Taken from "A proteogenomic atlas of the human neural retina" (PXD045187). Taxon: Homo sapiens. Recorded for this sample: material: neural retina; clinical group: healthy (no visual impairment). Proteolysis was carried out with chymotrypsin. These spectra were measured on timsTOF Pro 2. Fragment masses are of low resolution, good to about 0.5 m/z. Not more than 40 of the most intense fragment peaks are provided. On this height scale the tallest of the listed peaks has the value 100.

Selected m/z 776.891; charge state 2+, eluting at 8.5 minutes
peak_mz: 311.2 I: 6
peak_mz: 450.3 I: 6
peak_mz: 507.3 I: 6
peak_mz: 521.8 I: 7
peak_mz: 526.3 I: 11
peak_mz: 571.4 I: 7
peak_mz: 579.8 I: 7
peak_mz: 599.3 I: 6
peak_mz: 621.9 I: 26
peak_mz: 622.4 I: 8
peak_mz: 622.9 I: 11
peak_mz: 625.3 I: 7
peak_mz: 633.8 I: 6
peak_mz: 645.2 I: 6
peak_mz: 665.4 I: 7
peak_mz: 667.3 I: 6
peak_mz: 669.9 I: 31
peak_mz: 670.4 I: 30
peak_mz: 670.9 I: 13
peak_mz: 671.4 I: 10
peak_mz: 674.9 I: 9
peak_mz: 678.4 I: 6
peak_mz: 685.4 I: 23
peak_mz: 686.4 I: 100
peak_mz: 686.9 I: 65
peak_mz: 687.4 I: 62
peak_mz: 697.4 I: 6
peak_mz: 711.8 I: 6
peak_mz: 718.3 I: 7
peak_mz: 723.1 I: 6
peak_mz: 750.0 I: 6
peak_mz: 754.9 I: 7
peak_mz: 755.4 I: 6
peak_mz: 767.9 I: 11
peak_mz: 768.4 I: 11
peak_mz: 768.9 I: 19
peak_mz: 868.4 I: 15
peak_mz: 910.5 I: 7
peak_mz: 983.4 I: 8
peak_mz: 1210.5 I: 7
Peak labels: 311.2 -> y2+; 868.4 -> y7+; 983.4 -> y8+; 1210.5 -> y10+; 669.9 -> y11++; 685.4 -> b6+; 621.9 -> b11++; 686.4 -> b12++; 723.1 -> y6-NH3+; 667.3 -> b6-H2O+; 910.5 -> b8-NH3+; 767.9 -> prec-H2O++
Hits: {"TIKKVDKNDEAEY": "99%"}
Elemental formula: C67H109N17O25
Theoretical neutral mass: 1551.7781 Da
Species: Homo sapiens
Neutral mass: 1551.767 Da
Order not shown by the fragments: T1-I2, K4-V5, K7-A11